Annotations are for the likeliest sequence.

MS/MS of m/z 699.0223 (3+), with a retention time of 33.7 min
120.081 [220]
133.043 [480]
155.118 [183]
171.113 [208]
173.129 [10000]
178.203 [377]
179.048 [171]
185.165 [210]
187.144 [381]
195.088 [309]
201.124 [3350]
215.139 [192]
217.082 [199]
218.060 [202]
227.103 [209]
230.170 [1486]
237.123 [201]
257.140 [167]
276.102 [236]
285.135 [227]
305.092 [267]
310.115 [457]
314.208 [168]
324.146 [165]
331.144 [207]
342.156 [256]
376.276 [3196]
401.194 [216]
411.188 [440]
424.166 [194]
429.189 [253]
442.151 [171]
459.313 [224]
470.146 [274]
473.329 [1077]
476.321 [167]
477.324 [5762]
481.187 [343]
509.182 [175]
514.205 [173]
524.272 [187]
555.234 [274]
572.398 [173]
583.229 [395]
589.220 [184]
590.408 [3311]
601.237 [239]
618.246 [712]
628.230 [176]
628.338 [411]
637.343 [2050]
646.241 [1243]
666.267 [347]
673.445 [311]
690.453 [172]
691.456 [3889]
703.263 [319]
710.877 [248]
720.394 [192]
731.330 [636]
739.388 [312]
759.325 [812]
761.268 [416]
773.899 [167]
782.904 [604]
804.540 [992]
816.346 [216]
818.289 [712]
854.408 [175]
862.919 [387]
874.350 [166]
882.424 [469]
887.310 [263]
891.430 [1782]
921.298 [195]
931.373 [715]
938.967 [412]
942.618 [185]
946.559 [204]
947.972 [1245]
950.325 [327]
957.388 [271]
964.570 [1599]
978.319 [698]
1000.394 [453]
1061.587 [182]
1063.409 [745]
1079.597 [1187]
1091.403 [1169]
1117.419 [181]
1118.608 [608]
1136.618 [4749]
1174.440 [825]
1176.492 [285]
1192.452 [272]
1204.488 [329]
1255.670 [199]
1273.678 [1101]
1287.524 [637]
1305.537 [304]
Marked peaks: 376.276: y1; 477.324: y2; 590.408: y3; 691.456: y4; 804.540: y5; 964.570: y6; 1079.597: y7; 1136.618: y8; 1273.678: y9; 637.343: y9(2+); 710.877: y10(2+); 739.388: y11(2+); 782.904: y12(2+); 862.919: y13(2+); 891.430: y14(2+); 947.972: y15(2+); 201.124: b2; 314.208: b3; 459.313: y2-H2O; 572.398: y3-H2O; 673.445: y4-H2O; 946.559: y6-H2O; 1061.587: y7-H2O; 1118.608: y8-H2O; 1255.670: y9-H2O; 628.338: y9-H2O(2+); 773.899: y12-H2O(2+); 854.408: y13-NH3(2+); 882.424: y14-H2O(2+); 938.967: y15-H2O(2+); 173.129: a2; 171.113: int(IG); 187.144: int(LT-CO); 195.088: int(HG); 215.139: int(LT); 218.060: int(GC[+57.0215]); 257.140: int(FH-CO); 285.135: int(FH); 305.092: int(GC[+57.0215]S); 310.115: int(HGD); 331.144: int(IGC[+57.0215]); 342.156: int(GFH); 429.189: int(SGFH); 470.146: int(HGDC[+57.0215]); 120.081: imm(F); 133.043: imm(C(cam)); 230.170: whole tag
Call: TVIGC[+57.0215]SGFHGDC[+57.0215]LTLTK[+229.1629] (confidence 99%)
Modified residues: carbamidomethylation on C5, carbamidomethylation on C12 and a TMT 6/10/11-plex tag on K17 | Chemical formula: C87[13C]4H148N23[15N]O28S2 | Precursor mass error: +0.5 ppm | Explained intensity: 73% | Cleavages seen: 15 of 16 | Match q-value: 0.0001 | Neutral mass: 2094.045 Da

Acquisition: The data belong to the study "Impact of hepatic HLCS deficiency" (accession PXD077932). Species sampled: Mus musculus. The sample: run type: fraction series; material: liver; genotype: Hlcs floxed; time: 24 h fasted; tmt mix: eGFP-injected control and iCre-injected Hlcs liver knockout; fraction: 1. Protease: trypsin. MS2 spectra: HCD, acquired on Orbitrap Fusion Lumos.